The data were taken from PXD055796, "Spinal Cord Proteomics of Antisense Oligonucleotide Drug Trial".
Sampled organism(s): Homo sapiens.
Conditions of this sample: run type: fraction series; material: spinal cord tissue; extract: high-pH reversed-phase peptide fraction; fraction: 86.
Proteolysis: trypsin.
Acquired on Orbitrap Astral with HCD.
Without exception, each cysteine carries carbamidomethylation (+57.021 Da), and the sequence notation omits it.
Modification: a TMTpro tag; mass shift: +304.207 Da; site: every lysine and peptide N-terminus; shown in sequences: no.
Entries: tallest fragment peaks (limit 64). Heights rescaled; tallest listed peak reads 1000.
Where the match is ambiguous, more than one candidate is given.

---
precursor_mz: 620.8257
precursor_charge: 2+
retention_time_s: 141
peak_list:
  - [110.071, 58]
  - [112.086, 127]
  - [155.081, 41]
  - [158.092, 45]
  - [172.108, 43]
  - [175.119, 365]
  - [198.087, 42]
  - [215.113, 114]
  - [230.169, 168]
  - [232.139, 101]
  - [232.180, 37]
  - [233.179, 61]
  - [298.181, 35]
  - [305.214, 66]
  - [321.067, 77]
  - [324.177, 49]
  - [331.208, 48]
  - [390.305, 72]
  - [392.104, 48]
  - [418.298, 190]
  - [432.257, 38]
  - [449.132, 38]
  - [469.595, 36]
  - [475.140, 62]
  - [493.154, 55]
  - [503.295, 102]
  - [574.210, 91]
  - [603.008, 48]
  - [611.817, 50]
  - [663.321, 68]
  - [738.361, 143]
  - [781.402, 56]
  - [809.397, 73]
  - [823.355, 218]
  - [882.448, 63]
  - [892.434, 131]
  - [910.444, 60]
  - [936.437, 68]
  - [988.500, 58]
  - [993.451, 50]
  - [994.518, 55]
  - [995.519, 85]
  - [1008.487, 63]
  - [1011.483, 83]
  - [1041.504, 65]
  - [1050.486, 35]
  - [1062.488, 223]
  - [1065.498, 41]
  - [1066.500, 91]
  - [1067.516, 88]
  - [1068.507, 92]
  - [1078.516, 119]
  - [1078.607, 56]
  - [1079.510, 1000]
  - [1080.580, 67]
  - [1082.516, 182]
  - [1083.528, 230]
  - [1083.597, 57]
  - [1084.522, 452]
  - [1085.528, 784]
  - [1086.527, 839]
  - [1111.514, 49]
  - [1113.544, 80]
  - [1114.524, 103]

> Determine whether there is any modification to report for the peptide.
No, none.

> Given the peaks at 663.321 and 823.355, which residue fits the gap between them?
Observed 160.034, residue mass 160.031, matched to cysteine (C) with carbamidomethylation.

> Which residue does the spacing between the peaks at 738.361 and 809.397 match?
A difference of 71.036 is observed; it matches alanine (A), residue mass 71.037.

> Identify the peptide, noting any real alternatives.
#1 LCCATVGR, 99%

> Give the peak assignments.
112.09 [imm(R-17)]; 158.09 [y1-17]; 175.12 [y1]; 215.11 [y2-17]; 232.14 [y2]; 305.21 [tag ion]; 331.21 [y3]; 390.31 [a1]; 392.10 [int. CCA]; 418.30 [b1]; 432.26 [y4]; 493.15 [int. CCAT]; 503.30 [y5]; 611.82 [parent-18^2]; 663.32 [y6]; 738.36 [b3]; 781.40 [a4]; 809.40 [b4]; 823.36 [y7]; 882.45 [a5]; 892.43 [b5-18]; 910.44 [b5]

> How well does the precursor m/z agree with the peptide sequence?
Error -1.6 ppm vs. calculated m/z 620.8267.